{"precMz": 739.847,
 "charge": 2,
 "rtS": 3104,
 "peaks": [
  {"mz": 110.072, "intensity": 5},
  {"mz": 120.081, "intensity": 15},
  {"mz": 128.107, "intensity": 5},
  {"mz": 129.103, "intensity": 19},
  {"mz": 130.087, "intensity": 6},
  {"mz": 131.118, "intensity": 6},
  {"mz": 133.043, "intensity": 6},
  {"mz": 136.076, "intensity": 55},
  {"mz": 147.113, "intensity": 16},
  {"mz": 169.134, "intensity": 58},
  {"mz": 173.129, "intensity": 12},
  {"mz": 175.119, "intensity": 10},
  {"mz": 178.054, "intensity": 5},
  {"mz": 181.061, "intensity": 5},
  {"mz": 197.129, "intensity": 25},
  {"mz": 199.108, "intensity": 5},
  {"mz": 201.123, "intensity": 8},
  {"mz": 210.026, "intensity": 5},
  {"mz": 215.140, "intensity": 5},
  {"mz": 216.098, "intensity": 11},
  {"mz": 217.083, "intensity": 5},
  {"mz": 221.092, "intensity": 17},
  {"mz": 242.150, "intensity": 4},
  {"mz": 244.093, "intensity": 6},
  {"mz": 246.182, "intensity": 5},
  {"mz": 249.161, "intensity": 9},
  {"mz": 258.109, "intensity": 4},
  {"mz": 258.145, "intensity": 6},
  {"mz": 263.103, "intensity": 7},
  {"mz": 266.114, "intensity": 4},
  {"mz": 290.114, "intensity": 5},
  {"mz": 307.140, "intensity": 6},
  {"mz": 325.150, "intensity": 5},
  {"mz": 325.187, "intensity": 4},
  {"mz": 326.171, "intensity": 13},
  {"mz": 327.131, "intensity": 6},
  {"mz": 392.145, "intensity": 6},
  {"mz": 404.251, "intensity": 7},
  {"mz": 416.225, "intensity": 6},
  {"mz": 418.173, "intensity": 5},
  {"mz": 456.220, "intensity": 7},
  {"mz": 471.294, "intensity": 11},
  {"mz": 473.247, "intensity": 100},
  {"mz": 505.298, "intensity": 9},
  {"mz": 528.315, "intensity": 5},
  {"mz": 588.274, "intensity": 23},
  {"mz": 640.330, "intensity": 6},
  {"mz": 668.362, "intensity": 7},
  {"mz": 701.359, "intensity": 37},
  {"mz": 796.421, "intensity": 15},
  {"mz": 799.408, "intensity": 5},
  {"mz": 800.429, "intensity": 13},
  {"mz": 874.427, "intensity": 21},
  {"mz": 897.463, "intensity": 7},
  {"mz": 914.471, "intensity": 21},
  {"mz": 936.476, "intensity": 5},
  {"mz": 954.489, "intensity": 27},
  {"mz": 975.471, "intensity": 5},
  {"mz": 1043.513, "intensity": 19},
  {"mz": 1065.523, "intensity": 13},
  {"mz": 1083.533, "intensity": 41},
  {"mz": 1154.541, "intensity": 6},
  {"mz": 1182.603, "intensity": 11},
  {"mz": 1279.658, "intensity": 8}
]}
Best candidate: YGSQENVLDGPGSR
Confidence: very strong, 99%
Modifications: none
Calculated monoisotopic mass: 1477.6797 Da
Intensity explained: 39%
Backbone bonds with an ion: 9 of 13
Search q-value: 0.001
Residues whose order the peaks leave open: Y1-G2, S3-Q4, P11-S13
Annotated peaks:
473.247,y_5
136.076,immonium Y
701.359,y_7
588.274,y_6
914.471,y_9
1043.513,y_10
221.092,b_2
800.429,y_8
175.119,y_1
456.220,y_5-NH3
416.225,y_4
327.131,int. DGPG
1154.541,y_11-NH3
418.173,b_4-H2O
290.114,b_3-H2O

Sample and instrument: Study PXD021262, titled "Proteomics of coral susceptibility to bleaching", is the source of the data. Sample conditions: organism: Montipora capitata; material: coral tissue and skeletal matrix. Digestion: trypsin. Fragmentation by HCD; spectra measured on Q Exactive.